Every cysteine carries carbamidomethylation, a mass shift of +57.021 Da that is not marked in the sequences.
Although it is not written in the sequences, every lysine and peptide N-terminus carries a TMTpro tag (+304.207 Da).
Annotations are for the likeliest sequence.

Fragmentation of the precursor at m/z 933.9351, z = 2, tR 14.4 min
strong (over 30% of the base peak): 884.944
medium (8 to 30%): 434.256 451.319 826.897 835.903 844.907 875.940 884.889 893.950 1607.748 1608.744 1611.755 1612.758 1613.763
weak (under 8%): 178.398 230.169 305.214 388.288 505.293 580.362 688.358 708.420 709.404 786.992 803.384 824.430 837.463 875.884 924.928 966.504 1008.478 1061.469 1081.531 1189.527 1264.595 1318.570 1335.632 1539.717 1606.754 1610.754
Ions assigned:
451.319	y1
580.362	y2
708.420	y3
837.463	y4
966.504	y5
1081.531	y6
434.256	b1
505.293	b2
1264.595	y9-H3PO4
1335.632	y10-H3PO4
688.358	b5-H3PO4
803.384	b6-H3PO4
1061.469	b8-H3PO4
1189.527	b9-H3PO4
1318.570	b10-H3PO4
884.944	p-H3PO4 2+
924.928	p-H2O 2+
305.214	whole tag
Putative peptide: EAGGS(ph)DEEQEK
Match confidence: 99%
PTMs: phosphorylation on S5 | Elemental formula: C61[13C]14H122N15[15N]4O33P | Monoisotopic mass: 1865.8541 Da | Explained intensity: 50% | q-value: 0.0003 | Source protein: RNA polymerase II-associated factor 1 homolog (PAF1, Q8N7H5) | Residues: 390-400 | Stretches of unproven order: G3-S5

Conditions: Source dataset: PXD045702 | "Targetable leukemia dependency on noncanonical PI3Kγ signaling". The origin of the sample is Homo sapiens. Digestion: trypsin. MS/MS on Orbitrap Fusion Lumos, fragmentation by HCD.